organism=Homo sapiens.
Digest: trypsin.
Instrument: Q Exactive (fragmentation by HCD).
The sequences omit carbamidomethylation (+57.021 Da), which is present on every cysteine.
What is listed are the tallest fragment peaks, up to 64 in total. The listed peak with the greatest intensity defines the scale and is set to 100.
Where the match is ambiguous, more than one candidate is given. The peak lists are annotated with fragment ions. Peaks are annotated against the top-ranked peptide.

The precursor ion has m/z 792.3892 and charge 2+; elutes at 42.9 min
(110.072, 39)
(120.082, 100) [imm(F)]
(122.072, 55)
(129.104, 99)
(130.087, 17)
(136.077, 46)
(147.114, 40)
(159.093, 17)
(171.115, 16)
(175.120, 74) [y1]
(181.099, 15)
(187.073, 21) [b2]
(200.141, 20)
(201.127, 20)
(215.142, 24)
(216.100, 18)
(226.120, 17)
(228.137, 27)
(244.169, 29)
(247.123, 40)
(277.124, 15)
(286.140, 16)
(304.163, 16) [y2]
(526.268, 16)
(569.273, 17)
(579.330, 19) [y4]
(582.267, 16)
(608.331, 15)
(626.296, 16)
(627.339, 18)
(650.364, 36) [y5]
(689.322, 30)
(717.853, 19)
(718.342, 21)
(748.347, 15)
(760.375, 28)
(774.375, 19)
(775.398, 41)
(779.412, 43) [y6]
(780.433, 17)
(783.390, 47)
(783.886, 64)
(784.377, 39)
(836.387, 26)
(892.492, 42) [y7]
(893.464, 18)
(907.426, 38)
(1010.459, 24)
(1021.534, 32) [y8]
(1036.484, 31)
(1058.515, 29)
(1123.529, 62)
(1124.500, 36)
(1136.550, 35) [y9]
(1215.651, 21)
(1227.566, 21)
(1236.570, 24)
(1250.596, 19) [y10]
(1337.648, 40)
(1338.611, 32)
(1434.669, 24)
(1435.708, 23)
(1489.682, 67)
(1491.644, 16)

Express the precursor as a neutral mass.
1582.764 Da, calculated as (m/z − 1.00728) × 2.

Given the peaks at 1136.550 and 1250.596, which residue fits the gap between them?
They sit 114.046 apart, and that matches asparagine (N) (residue mass 114.043).

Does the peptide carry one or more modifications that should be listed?
Modifications to report: none.

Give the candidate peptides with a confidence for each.
EGFNDELEAFKER, probability 90%

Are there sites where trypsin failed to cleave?
1 altogether: after K11.